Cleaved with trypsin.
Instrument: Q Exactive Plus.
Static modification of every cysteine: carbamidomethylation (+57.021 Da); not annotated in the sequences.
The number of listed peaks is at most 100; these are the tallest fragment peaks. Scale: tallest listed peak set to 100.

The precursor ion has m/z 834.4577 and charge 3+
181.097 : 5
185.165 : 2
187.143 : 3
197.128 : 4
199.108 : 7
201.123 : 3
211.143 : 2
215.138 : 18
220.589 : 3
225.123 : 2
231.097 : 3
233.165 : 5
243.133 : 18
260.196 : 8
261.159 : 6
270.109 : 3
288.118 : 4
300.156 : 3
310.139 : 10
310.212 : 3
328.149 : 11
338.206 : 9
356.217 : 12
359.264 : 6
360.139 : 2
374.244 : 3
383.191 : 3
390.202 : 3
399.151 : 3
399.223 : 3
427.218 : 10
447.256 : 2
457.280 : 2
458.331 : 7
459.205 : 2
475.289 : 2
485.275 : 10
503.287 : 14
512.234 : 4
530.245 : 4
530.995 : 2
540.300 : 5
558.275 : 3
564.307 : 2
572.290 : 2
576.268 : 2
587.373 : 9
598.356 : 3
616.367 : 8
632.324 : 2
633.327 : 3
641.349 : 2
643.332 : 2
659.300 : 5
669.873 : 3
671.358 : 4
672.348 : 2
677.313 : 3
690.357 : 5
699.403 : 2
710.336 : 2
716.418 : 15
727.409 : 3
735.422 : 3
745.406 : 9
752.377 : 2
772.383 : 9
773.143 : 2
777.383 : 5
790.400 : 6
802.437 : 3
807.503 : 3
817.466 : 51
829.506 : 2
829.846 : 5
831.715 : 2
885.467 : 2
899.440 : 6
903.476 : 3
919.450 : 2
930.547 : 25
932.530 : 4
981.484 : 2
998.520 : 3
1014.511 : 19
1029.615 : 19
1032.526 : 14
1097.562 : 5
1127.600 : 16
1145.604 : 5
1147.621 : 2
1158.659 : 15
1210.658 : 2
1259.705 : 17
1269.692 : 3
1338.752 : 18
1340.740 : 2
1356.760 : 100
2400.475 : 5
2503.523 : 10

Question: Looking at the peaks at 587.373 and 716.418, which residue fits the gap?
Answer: The spacing of 129.045 matches glutamate (E), whose residue mass is 129.043.

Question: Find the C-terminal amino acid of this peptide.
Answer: Lysine [K].

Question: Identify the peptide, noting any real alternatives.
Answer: EIIFLEGETLPTEVLTEEVVLK
Assignment confidence: 98%

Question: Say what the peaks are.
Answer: y2 (260.196); y3 (359.264); y4 (458.331); y5 (587.373); y6 (716.418); y7 (817.466); y8 (930.547); y9 (1029.615); y10 (1158.659); y11 (1259.705); y12 (1356.760); y13(2+) (735.422); b2 (243.133); b3 (356.217); b4 (503.287); b5 (616.367); b6 (745.406); b7 (802.437); b9 (1032.526); b10 (1145.604); y12-H2O (1338.752); y12-H2O(2+) (669.873); b2-H2O (225.123); b3-H2O (338.206); b4-H2O (485.275); b5-H2O (598.356); b6-H2O (727.409); b9-H2O (1014.511); b10-H2O (1127.600); a2 (215.138); a4 (475.289); internal-PT-H2O (181.097); internal-PT (199.108); internal-LP (211.143); internal-ET (231.097); internal-IF-CO (233.165); internal-IF (261.159); internal-GET-H2O (270.109); internal-GET (288.118); internal-LEG (300.156); internal-PTE-H2O (310.139); internal-PTE (328.149); internal-TEE (360.139); internal-IIF (374.244); internal-FLE (390.202); internal-PTEV (427.218); internal-TEEV (459.205); internal-PTEVL (540.300); internal-PTEVLT (641.349)